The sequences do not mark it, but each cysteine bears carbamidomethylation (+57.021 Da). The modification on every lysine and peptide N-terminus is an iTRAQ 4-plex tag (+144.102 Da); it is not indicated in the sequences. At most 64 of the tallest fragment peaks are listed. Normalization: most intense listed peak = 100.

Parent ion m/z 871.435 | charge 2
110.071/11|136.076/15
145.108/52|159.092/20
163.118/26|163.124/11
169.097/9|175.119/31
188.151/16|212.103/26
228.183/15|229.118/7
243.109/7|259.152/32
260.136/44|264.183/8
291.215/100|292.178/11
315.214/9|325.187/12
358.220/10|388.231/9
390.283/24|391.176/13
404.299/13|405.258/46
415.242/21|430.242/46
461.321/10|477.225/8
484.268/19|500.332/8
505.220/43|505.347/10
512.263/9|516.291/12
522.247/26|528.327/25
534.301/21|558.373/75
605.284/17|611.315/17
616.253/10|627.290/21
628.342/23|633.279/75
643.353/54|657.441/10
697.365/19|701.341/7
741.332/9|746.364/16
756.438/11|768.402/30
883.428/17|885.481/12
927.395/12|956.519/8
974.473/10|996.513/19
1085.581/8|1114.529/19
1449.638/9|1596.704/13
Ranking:
1) DMNQILDAYENK, almost certain, 99%
Monoisotopic mass: 1740.8596 Da; Intensity explained: 42%; Bonds covered: 11 of 11; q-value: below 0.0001; From protein: Tryptophan--tRNA ligase, cytoplasmic (Wars1, P32921); Residues: 146-157; Observed mass: 1740.855 Da
Fragment assignments: 291.22 -> y1 | 633.28 -> b4 | 145.11 -> cleaved tag | 405.26 -> y2 | 260.14 -> b1 | 505.22 -> b3 | 768.40 -> y5 | 534.30 -> y3 | 697.37 -> y4 | 996.51 -> y7 | 605.28 -> a4 | 883.43 -> y6 | 746.36 -> b5 | 136.08 -> immonium Y | 391.18 -> b2 | 516.29 -> y3-H2O | 616.25 -> b4-NH3 | 974.47 -> b7 | 388.23 -> y2-NH3 | 477.23 -> a3

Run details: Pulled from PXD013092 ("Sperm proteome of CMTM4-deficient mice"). Sample organism: Mus musculus. Digested with trypsin. The experiment used Q Exactive as its mass spectrometer.